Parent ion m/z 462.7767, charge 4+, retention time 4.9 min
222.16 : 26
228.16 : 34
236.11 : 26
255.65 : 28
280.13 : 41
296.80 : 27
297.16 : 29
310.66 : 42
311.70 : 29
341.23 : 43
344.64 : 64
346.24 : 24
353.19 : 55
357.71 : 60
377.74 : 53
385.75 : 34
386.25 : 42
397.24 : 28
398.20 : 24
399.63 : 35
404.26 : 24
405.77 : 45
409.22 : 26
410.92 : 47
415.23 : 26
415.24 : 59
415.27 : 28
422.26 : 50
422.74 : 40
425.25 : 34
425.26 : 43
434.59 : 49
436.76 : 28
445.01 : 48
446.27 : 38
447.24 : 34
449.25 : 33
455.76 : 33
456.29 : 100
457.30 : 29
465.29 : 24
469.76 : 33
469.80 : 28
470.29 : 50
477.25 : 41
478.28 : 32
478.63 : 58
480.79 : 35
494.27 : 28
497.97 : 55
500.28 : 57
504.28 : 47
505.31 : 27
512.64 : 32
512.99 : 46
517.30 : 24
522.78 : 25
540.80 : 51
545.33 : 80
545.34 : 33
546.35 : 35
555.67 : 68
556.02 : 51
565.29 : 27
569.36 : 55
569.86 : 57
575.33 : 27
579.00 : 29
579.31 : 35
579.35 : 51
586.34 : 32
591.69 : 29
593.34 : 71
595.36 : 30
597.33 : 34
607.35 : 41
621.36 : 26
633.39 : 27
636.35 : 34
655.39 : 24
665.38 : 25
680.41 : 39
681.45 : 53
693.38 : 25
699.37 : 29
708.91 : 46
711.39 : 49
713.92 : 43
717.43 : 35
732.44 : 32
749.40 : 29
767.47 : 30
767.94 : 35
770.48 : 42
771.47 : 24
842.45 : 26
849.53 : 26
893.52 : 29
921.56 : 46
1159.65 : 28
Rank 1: GQKTPAQKAPAPKAAGKKA
Certainty: near certain, 99%
Elemental formula: C81H142N26O23 | Mass error: +1.9 ppm | Bonds covered: 11 of 18 | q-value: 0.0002 | Neutral mass: 1847.078 Da | Order not fixed by the main ion series: G1-K3, P12-K13, A14-G16, K17-A19
Assigned peaks: 297.16 = b3-NH3 | 346.24 = y3 | 385.75 = y8^2 | 398.20 = b4-NH3 | 415.23 = b4 | 446.27 = y14^3 | 447.24 = b9-NH3^2 | 455.76 = b9^2 | 469.80 = y10^2 | 478.63 = y15^3 | 494.27 = b5-H2O | 504.28 = b10^2 | 505.31 = y11^2 | 545.34 = y6 | 569.36 = y12^2 | 569.86 = y12^2 13C | 593.34 = internal-PAQKAP | 633.39 = y13^2 | 693.38 = b7-H2O | 708.91 = y15-NH3^2 | 711.39 = b7 | 717.43 = y15^2 | 767.94 = y16^2 | 770.48 = y8 | 921.56 = y10-NH3

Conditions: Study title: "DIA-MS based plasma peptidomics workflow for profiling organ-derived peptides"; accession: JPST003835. Organism: Mus musculus. The sample: material: pancreas; extract: endogenous peptide extract. Protease treatment was omitted before the peptides were measured. The instrument used was timsTOF HT.